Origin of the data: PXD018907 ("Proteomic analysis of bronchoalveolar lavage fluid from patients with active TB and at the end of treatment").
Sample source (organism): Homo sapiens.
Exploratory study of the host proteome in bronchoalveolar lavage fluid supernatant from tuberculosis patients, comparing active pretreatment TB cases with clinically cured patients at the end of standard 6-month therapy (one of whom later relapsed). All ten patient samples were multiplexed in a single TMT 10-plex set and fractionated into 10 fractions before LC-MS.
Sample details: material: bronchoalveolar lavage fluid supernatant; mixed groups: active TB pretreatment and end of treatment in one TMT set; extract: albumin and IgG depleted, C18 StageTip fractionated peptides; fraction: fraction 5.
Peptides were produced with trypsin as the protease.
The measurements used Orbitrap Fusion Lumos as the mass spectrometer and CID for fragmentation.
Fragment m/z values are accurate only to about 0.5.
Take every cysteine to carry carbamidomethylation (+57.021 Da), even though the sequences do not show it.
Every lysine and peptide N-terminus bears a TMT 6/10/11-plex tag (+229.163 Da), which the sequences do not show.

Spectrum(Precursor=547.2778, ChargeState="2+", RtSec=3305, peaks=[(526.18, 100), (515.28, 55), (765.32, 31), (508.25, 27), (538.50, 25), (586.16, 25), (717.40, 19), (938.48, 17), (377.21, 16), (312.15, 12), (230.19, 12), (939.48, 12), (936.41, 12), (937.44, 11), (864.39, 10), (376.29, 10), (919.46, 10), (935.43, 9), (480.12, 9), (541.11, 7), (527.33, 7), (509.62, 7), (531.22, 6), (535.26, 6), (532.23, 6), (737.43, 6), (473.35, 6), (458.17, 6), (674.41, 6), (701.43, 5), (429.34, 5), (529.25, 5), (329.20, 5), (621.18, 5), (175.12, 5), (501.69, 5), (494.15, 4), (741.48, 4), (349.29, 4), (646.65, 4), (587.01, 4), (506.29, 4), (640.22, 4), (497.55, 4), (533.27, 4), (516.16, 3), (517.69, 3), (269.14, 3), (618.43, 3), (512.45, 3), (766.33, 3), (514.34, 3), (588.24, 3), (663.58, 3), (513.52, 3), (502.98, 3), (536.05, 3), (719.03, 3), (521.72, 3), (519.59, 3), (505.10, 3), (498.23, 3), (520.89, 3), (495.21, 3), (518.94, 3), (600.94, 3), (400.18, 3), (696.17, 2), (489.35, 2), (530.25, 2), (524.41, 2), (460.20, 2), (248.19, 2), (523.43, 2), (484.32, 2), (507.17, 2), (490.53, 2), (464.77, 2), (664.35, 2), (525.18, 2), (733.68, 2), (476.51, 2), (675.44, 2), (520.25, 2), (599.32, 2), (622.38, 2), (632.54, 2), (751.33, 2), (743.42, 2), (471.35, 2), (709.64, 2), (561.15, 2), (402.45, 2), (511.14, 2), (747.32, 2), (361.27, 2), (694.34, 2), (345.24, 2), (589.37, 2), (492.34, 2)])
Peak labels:
175.12  y1 +R
329.20  y3 +PG
586.16  y5 +PC
717.40  y6 +M
377.21  b1 +F
508.25  b2 +M
765.32  b4 +PC
919.46  b6 +PG
312.15  y3-NH3
747.32  b4-H2O
349.29  a1
480.12  a2
538.50  precursor-H2O 2+
587.01  y5 isotope
766.33  b4 isotope
Peptide: FMPCPGR 95%
PTMs: only the fixed ones
Chemical formula: C45[13C]4H77N12[15N]O11S2
Error: -0.1 ppm
Intensity explained: 28%
Bond coverage: 4 of 6
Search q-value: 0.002
From protein: Hemopexin (HPX, P02790)
Species: Homo sapiens